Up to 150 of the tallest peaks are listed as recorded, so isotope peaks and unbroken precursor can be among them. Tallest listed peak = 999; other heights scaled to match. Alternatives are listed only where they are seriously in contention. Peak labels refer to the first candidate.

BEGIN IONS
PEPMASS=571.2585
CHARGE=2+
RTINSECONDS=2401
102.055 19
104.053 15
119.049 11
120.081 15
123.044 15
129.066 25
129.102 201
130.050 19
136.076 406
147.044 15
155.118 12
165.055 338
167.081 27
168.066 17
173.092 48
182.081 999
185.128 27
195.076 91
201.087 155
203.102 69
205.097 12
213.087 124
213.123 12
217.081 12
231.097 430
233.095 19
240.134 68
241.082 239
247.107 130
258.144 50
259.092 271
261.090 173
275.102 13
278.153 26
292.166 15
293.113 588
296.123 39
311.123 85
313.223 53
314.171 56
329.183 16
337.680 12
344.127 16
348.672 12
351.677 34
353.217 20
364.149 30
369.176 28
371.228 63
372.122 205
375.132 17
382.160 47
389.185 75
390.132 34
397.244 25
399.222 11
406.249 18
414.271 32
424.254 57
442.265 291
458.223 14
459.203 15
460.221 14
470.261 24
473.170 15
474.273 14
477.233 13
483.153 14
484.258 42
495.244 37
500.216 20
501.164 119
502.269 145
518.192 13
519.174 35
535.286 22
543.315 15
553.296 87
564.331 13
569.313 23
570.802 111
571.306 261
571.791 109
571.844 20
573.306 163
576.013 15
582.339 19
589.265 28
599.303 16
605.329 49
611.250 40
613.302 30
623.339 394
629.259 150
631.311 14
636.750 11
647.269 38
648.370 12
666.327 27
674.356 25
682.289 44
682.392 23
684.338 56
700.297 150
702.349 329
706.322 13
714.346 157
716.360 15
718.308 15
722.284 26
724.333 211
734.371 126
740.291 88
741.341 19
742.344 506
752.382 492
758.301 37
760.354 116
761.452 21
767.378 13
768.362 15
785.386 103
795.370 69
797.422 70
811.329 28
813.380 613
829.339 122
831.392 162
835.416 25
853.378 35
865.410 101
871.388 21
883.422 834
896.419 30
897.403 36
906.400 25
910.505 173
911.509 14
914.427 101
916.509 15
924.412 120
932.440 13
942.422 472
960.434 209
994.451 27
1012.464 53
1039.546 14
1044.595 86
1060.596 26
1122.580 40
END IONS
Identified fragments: 102.055 = a1 | 104.053 = imm. M | 136.076 = imm. Y | 173.092 = internal AE-CO | 182.081 = y1 | 185.128 = internal IA | 201.087 = internal AE | 231.097 = a2 | 233.095 = internal EM-CO | 240.134 = internal EK-H2O | 241.082 = b2-H2O | 258.144 = internal EK | 259.092 = b2 | 261.090 = internal EM | 293.113 = y2-H2O | 311.123 = y2 | 313.223 = internal KIA | 314.171 = internal IAE | 353.217 = internal EKI-H2O | 364.149 = y3-H2O | 371.228 = internal EKI | 372.122 = b3-H2O | 382.160 = y3 | 389.185 = internal MEK | 390.132 = b3 | 442.265 = internal EKIA | 477.233 = y4-H2O | 495.244 = y4 | 501.164 = b4-H2O | 502.269 = internal MEKI | 519.174 = b4 | 605.329 = y5-H2O | 623.339 = y5 | 629.259 = b5-H2O | 647.269 = b5 | 734.371 = y6-H2O | 742.344 = b6-H2O | 752.382 = y6 | 760.354 = b6 | 813.380 = b7-H2O | 831.392 = b7 | 865.410 = y7-H2O | 883.422 = y7 | 932.440 = a8 | 942.422 = b8-H2O | 960.434 = b8 | 994.451 = y8-H2O | 1012.464 = y8
Possible sequences:
1) EEMEKIAEY - 99%
PTMs: none | Chemical formula: C49H76N10O19S | Precursor mass error: +1.4 ppm | Explained intensity: 64% | Cleavages seen: 8 of 8 | Stretches of unproven order: none

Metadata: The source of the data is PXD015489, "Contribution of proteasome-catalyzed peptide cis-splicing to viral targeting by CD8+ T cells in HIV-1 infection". Taxonomy: Homo sapiens. Cells lysed, HLA-I complexes immunoprecipitated with W6/32, peptides acid-eluted, RP-HPLC fractionated (odd/even pools without beta2-microglobulin), label-free LC-MS/MS on Orbitrap Fusion Lumos with de novo sequencing. Sample conditions: strain: C8166; material: T cell line cells; treatment: uninfected; extract: HLA class I-bound peptides (W6/32 immunoprecipitation). The spectra come from peptides that were not subjected to protease digestion. The instrument in this experiment was Orbitrap Fusion Lumos.